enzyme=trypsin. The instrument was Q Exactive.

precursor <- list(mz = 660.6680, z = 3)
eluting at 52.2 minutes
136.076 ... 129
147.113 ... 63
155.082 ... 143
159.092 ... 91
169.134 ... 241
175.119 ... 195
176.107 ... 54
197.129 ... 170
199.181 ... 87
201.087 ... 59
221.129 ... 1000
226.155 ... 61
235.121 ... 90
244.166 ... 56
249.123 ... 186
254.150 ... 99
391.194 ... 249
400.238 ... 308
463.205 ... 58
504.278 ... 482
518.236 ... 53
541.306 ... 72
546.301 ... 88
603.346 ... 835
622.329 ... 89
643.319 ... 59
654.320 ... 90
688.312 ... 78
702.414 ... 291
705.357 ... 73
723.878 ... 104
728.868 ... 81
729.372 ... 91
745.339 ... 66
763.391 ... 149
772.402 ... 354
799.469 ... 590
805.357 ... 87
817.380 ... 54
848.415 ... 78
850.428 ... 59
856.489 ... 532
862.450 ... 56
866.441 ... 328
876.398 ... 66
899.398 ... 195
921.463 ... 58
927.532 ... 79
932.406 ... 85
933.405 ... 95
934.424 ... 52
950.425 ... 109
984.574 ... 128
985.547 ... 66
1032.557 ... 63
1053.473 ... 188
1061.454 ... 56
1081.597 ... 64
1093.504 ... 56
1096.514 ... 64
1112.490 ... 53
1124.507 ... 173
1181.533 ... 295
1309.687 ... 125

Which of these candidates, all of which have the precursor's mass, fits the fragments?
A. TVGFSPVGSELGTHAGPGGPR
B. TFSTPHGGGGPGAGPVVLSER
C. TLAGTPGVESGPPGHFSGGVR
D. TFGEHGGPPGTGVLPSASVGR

Best fit: B
Matched b and y ions: 1 for A, 20 for B, 3 for C and 4 for D.

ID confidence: 0.99
Annotation: 155.082: internal GP | 169.134: internal PV-CO | 175.119: y1+ | 197.129: internal PV | 221.129: a2+ | 235.121: internal PH | 249.123: b2+ | 254.150: internal GPV | 391.194: y3+ | 400.238: y7++ | 463.205: internal PHGGGG | 504.278: y4+ | 518.236: b12-H2O++ | 541.306: y11++ | 603.346: y5+ | 702.414: y6+ | 723.878: y16++ | 763.391: y17-H2O++ | 772.402: y17++ | 799.469: y7+ | 856.489: y8+ | 866.441: y19++ | 899.398: b10+ | 927.532: y9+ | 1053.473: b12+ | 1081.597: y11+ | 1096.514: a13+ | 1124.507: b13+ | 1181.533: b14+ | 1309.687: y15+